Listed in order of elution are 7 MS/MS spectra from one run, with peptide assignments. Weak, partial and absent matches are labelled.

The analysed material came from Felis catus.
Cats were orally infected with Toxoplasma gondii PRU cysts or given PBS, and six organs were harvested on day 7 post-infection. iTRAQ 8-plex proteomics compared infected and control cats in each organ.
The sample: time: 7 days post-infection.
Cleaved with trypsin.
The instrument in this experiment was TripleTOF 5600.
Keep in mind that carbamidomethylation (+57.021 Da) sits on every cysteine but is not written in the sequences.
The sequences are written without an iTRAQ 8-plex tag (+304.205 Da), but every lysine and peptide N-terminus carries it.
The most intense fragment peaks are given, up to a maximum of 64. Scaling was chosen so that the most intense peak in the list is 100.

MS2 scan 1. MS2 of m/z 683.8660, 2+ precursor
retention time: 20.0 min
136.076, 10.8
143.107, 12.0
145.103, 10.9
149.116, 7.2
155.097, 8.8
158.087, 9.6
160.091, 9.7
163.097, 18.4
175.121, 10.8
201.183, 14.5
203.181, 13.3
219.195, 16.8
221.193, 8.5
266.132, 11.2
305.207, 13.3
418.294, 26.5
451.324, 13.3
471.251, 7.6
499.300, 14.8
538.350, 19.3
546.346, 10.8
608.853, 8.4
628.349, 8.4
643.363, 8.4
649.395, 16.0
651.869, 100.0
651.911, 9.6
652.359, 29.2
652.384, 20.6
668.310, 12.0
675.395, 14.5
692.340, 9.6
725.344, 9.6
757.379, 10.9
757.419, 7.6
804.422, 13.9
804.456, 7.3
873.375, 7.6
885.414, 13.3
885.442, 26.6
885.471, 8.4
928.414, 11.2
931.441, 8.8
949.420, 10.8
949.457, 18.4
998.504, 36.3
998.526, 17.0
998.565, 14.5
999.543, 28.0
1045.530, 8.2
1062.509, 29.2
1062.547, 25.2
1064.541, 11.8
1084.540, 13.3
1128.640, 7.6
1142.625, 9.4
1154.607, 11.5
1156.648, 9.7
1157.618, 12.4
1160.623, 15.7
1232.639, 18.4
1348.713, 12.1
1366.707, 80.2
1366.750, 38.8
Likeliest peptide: LQEEM(+15.99)LQR - 0.90
Modifications: oxidation on M5 | Chemical formula: C50[13C]7H99N16[15N]O19S | Calculated monoisotopic mass: 1365.7229 Da | Matched intensity: 26% | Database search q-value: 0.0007 | From protein: Vimentin (VIM, A0ABI7YXG4) | Residues the ladder does not order: M5-L6
Fragment ions: 175.121 (y(1)) | 692.340 (y(5)) | 949.457 (y(7)) | 418.294 (b(1)) | 546.346 (b(2)) | 675.395 (b(3)) | 804.456 (b(4)) | 1064.541 (b(6)) | 499.300 (y(4)-CH4SO) | 757.379 (y(6)-CH4SO) | 885.442 (y(7)-CH4SO) | 931.441 (y(7)-H2O) | 651.869 (prec-CH4SO 2+)

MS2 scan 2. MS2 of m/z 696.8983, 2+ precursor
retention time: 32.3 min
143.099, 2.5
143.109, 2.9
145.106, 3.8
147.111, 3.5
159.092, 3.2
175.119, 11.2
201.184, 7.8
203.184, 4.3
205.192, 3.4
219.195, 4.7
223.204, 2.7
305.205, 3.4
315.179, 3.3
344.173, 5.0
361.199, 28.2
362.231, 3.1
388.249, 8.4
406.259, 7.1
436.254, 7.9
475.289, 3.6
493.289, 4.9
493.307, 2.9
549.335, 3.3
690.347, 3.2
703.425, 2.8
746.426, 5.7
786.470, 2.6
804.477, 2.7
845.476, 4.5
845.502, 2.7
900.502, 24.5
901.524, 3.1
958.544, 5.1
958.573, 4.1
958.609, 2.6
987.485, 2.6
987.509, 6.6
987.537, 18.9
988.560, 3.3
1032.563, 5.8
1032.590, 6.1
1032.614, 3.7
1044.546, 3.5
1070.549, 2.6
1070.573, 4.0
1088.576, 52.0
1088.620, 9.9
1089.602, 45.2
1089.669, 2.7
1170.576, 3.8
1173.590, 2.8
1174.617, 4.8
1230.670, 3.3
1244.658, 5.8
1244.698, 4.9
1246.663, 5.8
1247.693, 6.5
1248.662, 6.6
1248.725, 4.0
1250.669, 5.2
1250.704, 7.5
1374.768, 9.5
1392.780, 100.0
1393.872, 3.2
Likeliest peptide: TSPITVEWR - 0.45; else TSPLTVEWR - 0.45
These differ only by I and L, which have the same mass.
Fragment ions for the leading candidate: 175.119 (y(1)) | 361.199 (y(2)) | 690.347 (y(5)) | 900.502 (y(7)) | 987.537 (y(8)) | 406.259 (b(1)) | 493.289 (b(2)) | 703.425 (b(4)) | 804.477 (b(5)) | 1032.590 (b(7)) | 344.173 (y(2)-NH3) | 475.289 (b(2)-H2O) | 786.470 (b(5)-H2O) | 1392.780 (prec) | 159.092 (imm W)

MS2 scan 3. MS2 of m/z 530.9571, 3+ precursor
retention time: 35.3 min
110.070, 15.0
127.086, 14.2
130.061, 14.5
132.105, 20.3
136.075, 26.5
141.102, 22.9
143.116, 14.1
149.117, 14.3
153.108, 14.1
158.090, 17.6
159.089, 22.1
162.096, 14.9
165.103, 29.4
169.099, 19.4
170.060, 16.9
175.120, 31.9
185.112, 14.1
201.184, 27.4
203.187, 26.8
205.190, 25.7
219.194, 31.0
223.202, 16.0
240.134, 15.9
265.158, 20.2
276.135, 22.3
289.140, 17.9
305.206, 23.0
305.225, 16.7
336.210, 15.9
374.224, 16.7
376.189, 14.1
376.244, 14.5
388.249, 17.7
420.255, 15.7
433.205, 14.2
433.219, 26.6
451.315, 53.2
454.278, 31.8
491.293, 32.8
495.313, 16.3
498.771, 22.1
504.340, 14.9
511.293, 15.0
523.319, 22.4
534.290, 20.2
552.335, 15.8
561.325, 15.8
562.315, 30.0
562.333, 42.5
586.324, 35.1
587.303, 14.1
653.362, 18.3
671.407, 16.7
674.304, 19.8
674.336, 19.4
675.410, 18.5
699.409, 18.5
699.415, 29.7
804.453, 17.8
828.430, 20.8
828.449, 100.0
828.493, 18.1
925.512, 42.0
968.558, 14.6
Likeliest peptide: WAIELSGPGGGSR - 0.99
Modifications: only the fixed ones | Chemical formula: C63[13C]7H111N20[15N]O21 | Calculated monoisotopic mass: 1589.8469 Da | Matched intensity: 16% | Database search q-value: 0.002 | From protein: ER membrane protein complex subunit 4 (EMC4, A0ABI7Z673) | Residues the ladder does not order: L5-P8, G10-S12
Fragment ions: 175.120 (y(1)) | 376.189 (y(4)) | 433.219 (y(5)) | 491.293 (b(1)) | 562.333 (b(2)) | 675.410 (b(3)) | 804.453 (b(4)) | 158.090 (y(1)-NH3) | 159.089 (imm W)

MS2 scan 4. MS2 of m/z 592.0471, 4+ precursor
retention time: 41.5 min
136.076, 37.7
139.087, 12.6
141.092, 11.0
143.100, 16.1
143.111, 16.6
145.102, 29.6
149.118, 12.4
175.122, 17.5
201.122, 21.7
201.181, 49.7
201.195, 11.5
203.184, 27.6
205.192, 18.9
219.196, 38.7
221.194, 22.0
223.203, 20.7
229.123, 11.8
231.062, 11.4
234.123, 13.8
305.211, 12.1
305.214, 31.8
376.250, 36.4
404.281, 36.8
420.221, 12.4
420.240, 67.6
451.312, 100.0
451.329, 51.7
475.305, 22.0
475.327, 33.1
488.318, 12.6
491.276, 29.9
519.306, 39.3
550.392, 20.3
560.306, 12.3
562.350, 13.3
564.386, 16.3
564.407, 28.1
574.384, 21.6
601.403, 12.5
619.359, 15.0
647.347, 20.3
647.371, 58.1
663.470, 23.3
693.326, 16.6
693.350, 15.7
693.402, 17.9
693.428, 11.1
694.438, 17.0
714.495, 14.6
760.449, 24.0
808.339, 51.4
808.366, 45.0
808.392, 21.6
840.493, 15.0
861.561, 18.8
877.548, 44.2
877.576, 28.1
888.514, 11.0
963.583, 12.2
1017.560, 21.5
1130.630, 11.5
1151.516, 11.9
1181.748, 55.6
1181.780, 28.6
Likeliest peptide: DASDDLDDLNFFNQK - 0.99
Modifications: only the fixed ones | Chemical formula: C89[13C]14H157N25[15N]2O36 | Calculated monoisotopic mass: 2364.1695 Da | Matched intensity: 22% | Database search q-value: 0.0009 | From protein: Eukaryotic translation initiation factor 2 subunit 2 (EIF2S2, A0ABI8A9Q1) | Residues the ladder does not order: S3-D4, L6-D8, L9-F11, N13-Q14
Fragment ions: 451.312 (y(1)) | 693.428 (y(3)) | 840.493 (y(4)) | 420.240 (b(1)) | 491.276 (b(2)) | 693.326 (b(4)) | 808.366 (b(5)) | 1151.516 (b(8)) | 562.350 (y(2)-NH3) | 560.306 (b(3)-H2O) | 305.214 (whole tag)

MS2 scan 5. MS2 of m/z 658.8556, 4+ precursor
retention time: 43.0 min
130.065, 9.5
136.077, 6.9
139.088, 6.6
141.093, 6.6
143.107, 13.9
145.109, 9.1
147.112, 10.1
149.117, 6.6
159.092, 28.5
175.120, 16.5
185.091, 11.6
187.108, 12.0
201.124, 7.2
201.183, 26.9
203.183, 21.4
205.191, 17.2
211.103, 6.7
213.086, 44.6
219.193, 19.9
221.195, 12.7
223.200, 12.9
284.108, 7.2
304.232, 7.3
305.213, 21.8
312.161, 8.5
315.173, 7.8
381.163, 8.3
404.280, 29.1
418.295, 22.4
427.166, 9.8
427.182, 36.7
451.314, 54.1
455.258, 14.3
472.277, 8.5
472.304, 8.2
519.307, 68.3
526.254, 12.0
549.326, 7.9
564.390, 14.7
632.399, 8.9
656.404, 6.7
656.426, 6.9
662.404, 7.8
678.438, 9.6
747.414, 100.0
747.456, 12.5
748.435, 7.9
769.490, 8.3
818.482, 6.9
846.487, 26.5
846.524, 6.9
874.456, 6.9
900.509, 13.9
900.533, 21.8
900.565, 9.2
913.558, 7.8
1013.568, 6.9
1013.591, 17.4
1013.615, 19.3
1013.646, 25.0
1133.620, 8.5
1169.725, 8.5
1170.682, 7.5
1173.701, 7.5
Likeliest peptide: VDIDVPDVDVQGPDWNLK - 0.90
Modifications: only the fixed ones | Chemical formula: C104[13C]14H186N28[15N]2O37 | Calculated monoisotopic mass: 2631.4006 Da | Matched intensity: 38% | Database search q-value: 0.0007 | From protein: AHNAK nucleoprotein (AHNAK, A0ABI8ARF9) | Residues the ladder does not order: P6-Q11, G12-W15, N16-L17
Fragment ions: 451.314 (y(1)) | 678.438 (y(3)) | 1133.620 (y(7)) | 404.280 (b(1)) | 519.307 (b(2)) | 632.399 (b(3)) | 747.414 (b(4)) | 846.487 (b(5)) | 427.182 (DVPD internal) | 159.092 (imm W) | 305.213 (whole tag)

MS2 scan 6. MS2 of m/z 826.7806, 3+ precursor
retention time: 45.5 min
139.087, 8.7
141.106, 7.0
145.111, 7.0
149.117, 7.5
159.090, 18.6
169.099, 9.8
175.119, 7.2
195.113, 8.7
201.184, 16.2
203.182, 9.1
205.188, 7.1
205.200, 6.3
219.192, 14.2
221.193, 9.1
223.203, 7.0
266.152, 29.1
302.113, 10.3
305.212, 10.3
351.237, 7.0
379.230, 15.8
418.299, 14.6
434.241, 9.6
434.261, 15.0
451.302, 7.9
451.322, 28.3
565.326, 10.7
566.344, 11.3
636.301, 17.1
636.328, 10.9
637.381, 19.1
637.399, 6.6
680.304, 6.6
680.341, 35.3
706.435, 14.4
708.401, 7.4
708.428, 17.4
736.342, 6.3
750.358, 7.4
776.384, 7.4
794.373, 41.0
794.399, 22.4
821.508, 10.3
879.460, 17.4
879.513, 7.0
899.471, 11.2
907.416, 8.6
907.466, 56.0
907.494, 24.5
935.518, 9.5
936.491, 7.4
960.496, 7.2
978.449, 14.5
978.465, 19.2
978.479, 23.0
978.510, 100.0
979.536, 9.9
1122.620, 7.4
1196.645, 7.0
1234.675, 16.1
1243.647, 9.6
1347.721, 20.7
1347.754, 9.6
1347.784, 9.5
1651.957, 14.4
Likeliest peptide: ESDTGLAPPALWDLAADK - 0.99
Modifications: only the fixed ones | Chemical formula: C97[13C]14H176N26[15N]2O35 | Calculated monoisotopic mass: 2477.3263 Da | Matched intensity: 47% | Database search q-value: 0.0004 | From protein: 26S proteasome regulatory subunit 7 (PSMC2, A0ABI7XUM1) | Residues the ladder does not order: T4-G5, P8-A10, W12-D13
Fragment ions: 451.322 (y(1)) | 566.344 (y(2)) | 637.381 (y(3)) | 708.428 (y(4)) | 821.508 (y(5)) | 1122.620 (y(7)) | 979.536 (y(16) 2+) | 434.261 (b(1)) | 636.328 (b(3)) | 794.373 (b(5)) | 907.466 (b(6)) | 978.510 (b(7)) | 1243.647 (b(10)) | 776.384 (b(5)-H2O) | 960.496 (b(7)-H2O) | 266.152 (APP internal) | 680.341 (PPALWD internal) | 159.090 (imm W) | 305.212 (whole tag)

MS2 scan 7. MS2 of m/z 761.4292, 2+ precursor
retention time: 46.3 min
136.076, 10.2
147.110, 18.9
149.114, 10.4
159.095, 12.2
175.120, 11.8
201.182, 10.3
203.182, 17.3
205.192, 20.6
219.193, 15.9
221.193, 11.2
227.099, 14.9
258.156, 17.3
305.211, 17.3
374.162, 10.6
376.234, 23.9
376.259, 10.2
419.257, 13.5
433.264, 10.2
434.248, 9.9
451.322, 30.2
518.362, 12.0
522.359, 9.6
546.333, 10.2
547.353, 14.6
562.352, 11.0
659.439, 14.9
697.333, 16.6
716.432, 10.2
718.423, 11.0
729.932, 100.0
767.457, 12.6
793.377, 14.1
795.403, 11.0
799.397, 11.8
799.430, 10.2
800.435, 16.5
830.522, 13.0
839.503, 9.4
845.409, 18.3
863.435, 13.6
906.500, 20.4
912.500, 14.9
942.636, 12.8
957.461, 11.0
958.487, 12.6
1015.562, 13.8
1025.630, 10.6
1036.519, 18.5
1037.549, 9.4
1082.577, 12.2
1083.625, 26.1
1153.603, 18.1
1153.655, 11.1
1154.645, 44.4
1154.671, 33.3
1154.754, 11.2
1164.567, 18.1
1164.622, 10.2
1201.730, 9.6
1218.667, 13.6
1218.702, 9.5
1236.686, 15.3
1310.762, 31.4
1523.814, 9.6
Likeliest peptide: AGLLGLLEEM(+15.99)R - 0.90
Modifications: oxidation on M10 | Chemical formula: C59[13C]7H116N17[15N]O20S | Calculated monoisotopic mass: 1520.8539 Da | Matched intensity: 15% | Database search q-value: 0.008 | Residues the ladder does not order: A1-G2, G5-L7, E8-M10
Fragment ions: 175.120 (y(1)) | 863.435 (y(7)) | 433.264 (b(2)) | 659.439 (b(4)) | 942.636 (b(7)) | 258.156 (y(2)-CH4SO) | 799.430 (y(7)-CH4SO) | 845.409 (y(7)-H2O) | 958.487 (y(8)-H2O) | 518.362 (a(3)) | 305.211 (whole tag)